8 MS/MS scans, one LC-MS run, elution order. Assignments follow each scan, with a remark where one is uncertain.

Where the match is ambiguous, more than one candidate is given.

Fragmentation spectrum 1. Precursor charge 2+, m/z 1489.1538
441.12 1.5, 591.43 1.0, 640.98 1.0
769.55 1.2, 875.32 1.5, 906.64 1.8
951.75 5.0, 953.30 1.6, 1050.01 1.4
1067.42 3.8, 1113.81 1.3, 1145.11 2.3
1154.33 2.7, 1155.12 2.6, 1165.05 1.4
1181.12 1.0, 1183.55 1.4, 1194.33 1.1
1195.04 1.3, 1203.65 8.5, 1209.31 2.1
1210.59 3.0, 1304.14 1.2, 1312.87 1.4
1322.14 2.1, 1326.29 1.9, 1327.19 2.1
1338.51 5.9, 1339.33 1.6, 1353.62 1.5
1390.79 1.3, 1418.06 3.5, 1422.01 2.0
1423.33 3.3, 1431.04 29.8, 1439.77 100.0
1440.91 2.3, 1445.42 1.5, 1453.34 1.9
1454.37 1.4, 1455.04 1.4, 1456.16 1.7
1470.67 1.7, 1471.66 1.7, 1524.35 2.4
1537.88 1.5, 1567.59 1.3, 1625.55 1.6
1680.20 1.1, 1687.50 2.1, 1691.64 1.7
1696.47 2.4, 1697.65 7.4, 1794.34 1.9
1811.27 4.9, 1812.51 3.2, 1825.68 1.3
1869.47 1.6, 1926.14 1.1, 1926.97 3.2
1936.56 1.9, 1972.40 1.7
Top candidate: SLAALDALNT(+79.97)DDENDEEEYEAWKVR selected as M+1 [favoured] or S(+79.97)LAALDALNTDDENDEEEYEAWKVR selected as M+1 [outside chance]
Identified fragments, taking the likeliest candidate: 1439.77: parent-H3PO4(2+); 1203.65: y(19)(2+); 1338.51: y(10); 1067.42: b(11)-H3PO4; 1154.33: y(19)-H3PO4(2+); 1696.47: y(13); 1209.31: y(9); 1339.33: y(10) 13C

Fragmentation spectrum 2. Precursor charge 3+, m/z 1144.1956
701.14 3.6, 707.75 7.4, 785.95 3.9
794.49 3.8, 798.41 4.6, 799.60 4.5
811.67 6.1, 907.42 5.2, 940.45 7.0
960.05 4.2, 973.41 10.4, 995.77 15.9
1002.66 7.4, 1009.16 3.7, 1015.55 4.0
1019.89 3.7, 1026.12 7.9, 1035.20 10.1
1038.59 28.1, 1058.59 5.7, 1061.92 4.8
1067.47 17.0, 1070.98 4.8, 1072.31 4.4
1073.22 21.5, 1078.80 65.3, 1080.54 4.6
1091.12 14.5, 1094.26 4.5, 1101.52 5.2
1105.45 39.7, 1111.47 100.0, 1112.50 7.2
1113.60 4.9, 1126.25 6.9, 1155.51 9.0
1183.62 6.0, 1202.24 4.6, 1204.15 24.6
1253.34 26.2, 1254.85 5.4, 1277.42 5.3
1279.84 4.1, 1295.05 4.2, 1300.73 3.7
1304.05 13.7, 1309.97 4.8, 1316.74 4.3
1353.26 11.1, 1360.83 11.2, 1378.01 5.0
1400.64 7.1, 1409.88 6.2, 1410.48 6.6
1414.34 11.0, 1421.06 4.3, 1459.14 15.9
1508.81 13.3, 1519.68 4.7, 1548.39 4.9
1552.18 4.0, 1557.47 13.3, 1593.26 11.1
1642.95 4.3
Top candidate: SAASPVVISIPERAS(+79.97)ESSS(+79.97)EEKDDYEIFVK selected as M+1 [outside chance] or SAASPVVISIPERASES(+79.97)SS(+79.97)EEKDDYEIFVK selected as M+1 [outside chance] or SAASPVVISIPERAS(+79.97)ESS(+79.97)SEEKDDYEIFVK selected as M+1 [outside chance] or SAASPVVISIPERASES(+79.97)S(+79.97)SEEKDDYEIFVK selected as M+1 [outside chance]
Identified fragments, taking the likeliest candidate: 1111.47: parent-H3PO4(3+); 1038.59: y(26)(3+); 1253.34: y(20)(2+); 1204.15: y(20)-H3PO4(2+); 1073.22: b(20)(2+); 1067.47: y(27)(3+); 1459.14: y(24)(2+); 1091.12: y(18)-H3PO4(2+) or y(28)(3+); 1304.05: y(22)-H3PO4(2+); 1508.81: y(25)(2+); 1557.47: y(26)(2+); 1360.83: b(14)-H2O or y(23)-H3PO4(2+); 1353.26: y(22)(2+); 973.41: y(24)(3+); 1155.51: y(19)-H3PO4(2+); 798.41: y(6); 1316.74: b(24)(2+); 785.95: y(13)-H3PO4(2+); 794.49: b(9)-H2O

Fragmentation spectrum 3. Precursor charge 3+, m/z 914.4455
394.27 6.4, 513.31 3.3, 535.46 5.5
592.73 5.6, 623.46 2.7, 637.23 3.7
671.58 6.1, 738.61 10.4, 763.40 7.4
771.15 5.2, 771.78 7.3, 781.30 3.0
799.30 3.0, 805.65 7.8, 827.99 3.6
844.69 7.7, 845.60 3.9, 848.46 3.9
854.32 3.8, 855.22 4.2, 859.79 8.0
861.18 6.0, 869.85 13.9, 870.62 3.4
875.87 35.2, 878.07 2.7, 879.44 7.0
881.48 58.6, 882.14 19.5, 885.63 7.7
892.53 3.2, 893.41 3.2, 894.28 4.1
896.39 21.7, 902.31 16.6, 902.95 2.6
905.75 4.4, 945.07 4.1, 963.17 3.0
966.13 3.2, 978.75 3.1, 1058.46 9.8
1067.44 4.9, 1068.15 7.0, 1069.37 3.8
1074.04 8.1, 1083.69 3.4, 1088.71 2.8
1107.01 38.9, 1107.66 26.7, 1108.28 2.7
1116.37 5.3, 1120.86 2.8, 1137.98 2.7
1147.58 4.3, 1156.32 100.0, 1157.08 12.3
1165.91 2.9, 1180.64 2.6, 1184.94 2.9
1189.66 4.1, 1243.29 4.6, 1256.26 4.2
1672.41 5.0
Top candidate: AGTTVPES(+79.97)IHS(+79.97)FIGDGLVKPEALNK selected as M+1 [uncertain]
Identified fragments: 1156.32: y(20)(2+); 881.48: parent-H3PO4(3+); 1107.66: y(19)(2+); 738.61: y(20)-H3PO4(3+) or y(19)(3+); 1058.46: y(19)-H3PO4(2+); 1256.26: y(22)(2+); 902.95: y(16)(2+)

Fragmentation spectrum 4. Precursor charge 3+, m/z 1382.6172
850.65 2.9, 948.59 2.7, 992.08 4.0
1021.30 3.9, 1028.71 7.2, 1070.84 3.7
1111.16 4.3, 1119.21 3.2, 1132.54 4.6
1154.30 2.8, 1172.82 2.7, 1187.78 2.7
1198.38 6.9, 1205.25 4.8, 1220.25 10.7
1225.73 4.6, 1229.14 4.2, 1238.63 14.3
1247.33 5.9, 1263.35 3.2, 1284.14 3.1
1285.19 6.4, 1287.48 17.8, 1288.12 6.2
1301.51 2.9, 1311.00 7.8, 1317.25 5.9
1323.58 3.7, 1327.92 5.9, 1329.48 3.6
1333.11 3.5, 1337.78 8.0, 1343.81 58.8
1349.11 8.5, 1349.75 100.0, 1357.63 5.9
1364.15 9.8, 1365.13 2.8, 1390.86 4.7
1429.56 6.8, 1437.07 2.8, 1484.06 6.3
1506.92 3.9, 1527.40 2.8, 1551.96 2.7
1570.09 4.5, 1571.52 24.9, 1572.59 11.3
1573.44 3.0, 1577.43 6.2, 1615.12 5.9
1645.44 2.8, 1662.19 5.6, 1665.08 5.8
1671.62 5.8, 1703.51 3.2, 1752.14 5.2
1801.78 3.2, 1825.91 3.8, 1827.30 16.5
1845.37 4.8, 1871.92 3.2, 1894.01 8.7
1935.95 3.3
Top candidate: SRDSPTGSSGSFHLC(+57.02)PGVT(+79.97)PSS(+79.97)IVPGESC(+57.02)FSASFVQQK selected as M+1 [outside chance] or SRDS(+79.97)PTGS(+79.97)SGSFHLC(+57.02)PGVTPSSIVPGESC(+57.02)FSASFVQQK selected as M+1 [outside chance] or S(+79.97)RDS(+79.97)PTGSSGSFHLC(+57.02)PGVTPSSIVPGESC(+57.02)FSASFVQQK selected as M+1 [outside chance] or SRDS(+79.97)PTGSS(+79.97)GSFHLC(+57.02)PGVTPSSIVPGESC(+57.02)FSASFVQQK selected as M+1 [outside chance]
Identified fragments, taking the likeliest candidate: 1349.75: parent-H3PO4(3+); 1571.52: y(14); 1287.48: b(24)(2+) or b(25)-H3PO4(2+); 1572.59: y(14) 13C; 1894.01: y(35)(2+); 1577.43: b(30)-H3PO4(2+); 1132.54: b(22)-H3PO4(2+); 1935.95: b(36)(2+); 1871.92: b(35)(2+); 1187.78: y(22)-H3PO4(2+)

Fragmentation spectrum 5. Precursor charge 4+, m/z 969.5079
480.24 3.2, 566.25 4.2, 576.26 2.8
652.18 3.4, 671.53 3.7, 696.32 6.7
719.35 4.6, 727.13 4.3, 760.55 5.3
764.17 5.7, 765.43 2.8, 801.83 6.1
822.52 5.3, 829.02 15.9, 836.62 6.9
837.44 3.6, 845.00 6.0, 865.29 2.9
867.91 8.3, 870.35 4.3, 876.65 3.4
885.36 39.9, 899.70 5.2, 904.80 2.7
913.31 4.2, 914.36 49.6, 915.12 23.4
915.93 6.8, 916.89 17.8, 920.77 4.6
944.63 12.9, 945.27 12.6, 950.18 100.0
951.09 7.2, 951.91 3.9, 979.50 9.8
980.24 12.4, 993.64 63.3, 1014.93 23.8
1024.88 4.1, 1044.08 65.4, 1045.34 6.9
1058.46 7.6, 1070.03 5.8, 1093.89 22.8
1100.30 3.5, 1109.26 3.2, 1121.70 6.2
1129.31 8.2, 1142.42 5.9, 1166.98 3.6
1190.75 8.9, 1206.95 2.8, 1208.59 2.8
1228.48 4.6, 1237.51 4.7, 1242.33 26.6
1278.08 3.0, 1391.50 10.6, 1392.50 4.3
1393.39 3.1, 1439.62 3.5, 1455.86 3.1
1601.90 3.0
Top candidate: IFPPESSAPAPLALPLSVTSAPTAVNSSAPADKPLSNMK selected as M+1 [outside chance] or IFPPESSAPAPLALPLSVTSAPTAVNSSAPADKPLSN(+0.98)MK [outside chance] or IFPPESSAPAPLALPLSVTSAPTAVN(+0.98)SSAPADKPLSNMK [outside chance]
Identified fragments, taking the likeliest candidate: 950.18: y(19)(2+); 1044.08: y(21)(2+); 993.64: y(20)(2+); 914.36: y(18)(2+) or y(8)-H2O; 1242.33: y(25)(2+); 1014.93: b(21)-H2O(2+); 1093.89: y(22)(2+); 945.27: b(19)(2+); 979.50: b(10)-H2O or b(20)-H2O(2+); 566.25: b(5)-H2O; 1601.90: b(16)

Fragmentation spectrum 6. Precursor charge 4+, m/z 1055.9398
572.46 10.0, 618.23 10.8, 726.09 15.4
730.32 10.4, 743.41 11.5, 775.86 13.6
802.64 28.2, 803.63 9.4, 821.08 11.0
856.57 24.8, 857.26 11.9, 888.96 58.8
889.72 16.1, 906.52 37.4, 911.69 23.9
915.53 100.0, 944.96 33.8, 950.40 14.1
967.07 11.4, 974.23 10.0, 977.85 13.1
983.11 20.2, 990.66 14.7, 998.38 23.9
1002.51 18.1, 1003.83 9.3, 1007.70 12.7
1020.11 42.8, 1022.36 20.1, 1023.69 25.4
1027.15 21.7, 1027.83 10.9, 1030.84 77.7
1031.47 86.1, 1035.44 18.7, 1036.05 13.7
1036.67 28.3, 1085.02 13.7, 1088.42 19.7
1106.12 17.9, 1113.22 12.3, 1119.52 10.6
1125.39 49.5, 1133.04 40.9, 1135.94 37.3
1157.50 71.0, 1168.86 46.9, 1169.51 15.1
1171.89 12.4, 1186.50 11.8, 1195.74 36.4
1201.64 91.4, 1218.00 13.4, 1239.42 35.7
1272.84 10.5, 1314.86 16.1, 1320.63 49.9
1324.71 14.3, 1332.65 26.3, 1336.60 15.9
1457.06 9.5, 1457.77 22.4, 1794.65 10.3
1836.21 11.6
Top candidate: IFDEIMGC(+57.02)FC(+57.02)DS(+79.97)PPQS(+79.97)PTFPESGHTSLYDEDKVPR selected as M+2 [favoured] or IFDEIMGC(+57.02)FC(+57.02)DS(+79.97)PPQSPT(+79.97)FPESGHTSLYDEDKVPR selected as M+2 [outside chance]
Identified fragments, taking the likeliest candidate: 915.53: y(16)(2+); 1201.64: y(30)(3+); 1030.84: parent-H3PO4(4+); 1157.50: y(29)(3+); 888.96: y(23)(3+); 1320.63: y(33)(3+); 1195.74: b(19)(2+); 802.64: y(14)(2+); 1332.65: y(23)(2+); 983.11: y(25)(3+); 1022.36: b(17)-H3PO4(2+); 1088.42: y(19)(2+); 1171.89: y(20)(2+); 1186.50: b(19)-H2O(2+) or y(21)-H3PO4(2+); 743.41: y(6); 618.23: b(5); 730.32: y(12)(2+)

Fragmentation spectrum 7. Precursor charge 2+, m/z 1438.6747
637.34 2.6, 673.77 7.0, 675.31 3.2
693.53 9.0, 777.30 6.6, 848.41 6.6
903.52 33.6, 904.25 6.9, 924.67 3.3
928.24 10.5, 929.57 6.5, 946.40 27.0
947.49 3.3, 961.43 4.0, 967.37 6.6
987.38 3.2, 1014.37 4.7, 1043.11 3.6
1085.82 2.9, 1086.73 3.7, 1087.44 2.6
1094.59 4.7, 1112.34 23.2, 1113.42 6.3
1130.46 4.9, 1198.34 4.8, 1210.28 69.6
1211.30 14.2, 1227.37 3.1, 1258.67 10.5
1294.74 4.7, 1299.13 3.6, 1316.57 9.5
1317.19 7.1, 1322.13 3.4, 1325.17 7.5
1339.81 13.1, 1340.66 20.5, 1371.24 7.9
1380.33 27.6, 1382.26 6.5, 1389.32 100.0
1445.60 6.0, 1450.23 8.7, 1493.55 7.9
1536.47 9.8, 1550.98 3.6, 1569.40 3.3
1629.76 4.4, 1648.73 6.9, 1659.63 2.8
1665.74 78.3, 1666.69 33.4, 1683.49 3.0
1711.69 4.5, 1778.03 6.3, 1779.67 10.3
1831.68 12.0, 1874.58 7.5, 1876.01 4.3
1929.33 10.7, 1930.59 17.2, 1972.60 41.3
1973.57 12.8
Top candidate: HLLTDLPLPPELPGGDPS(+79.97)PPDS(+79.97)PEPK selected as M+1 [secure]
Molecular formula: C123H193N29O46P2 | Calculated monoisotopic mass: 2874.3130 Da | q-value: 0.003
Identified fragments: 1389.32: parent-H3PO4(2+); 1665.74: b(16); 1210.28: y(10); 1972.60: y(18); 903.52: b(8); 1666.69: b(16) 13C; 946.40: y(8); 1112.34: y(10)-H3PO4; 1211.30: y(10) 13C; 1339.81: b(12); 1973.57: y(18) 13C; 1831.68: b(18)-H3PO4; 928.24: y(8)-H2O; 1536.47: y(14); 1316.57: b(24)(2+) or b(25)-H3PO4(2+); 693.53: b(6); 1493.55: b(14); 1874.58: y(18)-H3PO4; 848.41: y(8)-H3PO4; 1382.26: y(12); 947.49: y(8) 13C; 675.31: b(6)-H2O; 1227.37: y(11)-H3PO4; 637.34: y(5)

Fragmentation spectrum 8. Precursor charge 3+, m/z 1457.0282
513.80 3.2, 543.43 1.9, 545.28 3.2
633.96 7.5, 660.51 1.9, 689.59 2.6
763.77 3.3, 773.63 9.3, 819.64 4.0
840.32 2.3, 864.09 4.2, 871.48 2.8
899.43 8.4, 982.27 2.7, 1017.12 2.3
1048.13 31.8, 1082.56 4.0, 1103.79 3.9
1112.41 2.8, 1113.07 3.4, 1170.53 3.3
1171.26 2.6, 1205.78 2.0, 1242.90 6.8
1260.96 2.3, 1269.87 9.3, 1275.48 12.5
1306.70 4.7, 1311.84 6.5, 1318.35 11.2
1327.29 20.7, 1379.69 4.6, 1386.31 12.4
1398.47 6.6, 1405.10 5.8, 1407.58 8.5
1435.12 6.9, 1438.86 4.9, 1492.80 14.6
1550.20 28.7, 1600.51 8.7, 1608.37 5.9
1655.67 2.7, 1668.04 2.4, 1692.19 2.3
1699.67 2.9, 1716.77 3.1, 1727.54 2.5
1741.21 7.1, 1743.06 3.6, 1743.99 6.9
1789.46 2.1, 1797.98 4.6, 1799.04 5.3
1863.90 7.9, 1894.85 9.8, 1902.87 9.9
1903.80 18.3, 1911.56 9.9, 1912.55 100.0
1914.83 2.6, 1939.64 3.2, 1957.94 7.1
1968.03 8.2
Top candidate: VLGFQPGPSSALDDDTDDQADEPLSAAEFLHLQDILQEDR selected as M+1 [probable]
Molecular formula: C188H287N49O71 | Calculated monoisotopic mass: 4367.0353 Da | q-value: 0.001
Identified fragments: 1912.55: y(35)(2+); 1048.13: y(18)(2+); 1550.20: y(27)(2+); 1327.29: y(23)(2+); 1903.80: y(35)-H2O(2+); 1492.80: y(26)(2+); 1275.48: y(35)(3+); 1386.31: y(38)(3+); 1318.35: y(36)(3+) or y(23)-H2O(2+); 1911.56: b(36)(2+); 773.63: y(6); 1269.87: b(13) or y(22)(2+); 899.43: y(15)(2+); 1863.90: y(34)(2+); 633.96: y(10)(2+); 1741.21: b(33)(2+); 1242.90: b(24)(2+); 1799.04: y(15) 13C; 1797.98: y(15); 864.09: y(14)(2+); 1170.53: y(20)(2+); 545.28: b(5); 871.48: y(7)-NH3; 1668.04: b(32)-H2O(2+); 1260.96: y(22)-H2O(2+); 1789.46: b(34)-H2O(2+); 660.51: y(5)

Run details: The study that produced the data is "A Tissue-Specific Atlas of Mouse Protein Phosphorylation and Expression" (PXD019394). Taxon: Mus musculus. Conditions of this sample: run type: fraction series; material: testis; extract: phosphopeptides, SCX-IMAC enrichment; fraction: 7. Protein cleavage by trypsin. Tandem mass spectra were obtained on LTQ Orbitrap by means of CID fragmentation. MS2 resolution: low (0.5 m/z tolerance).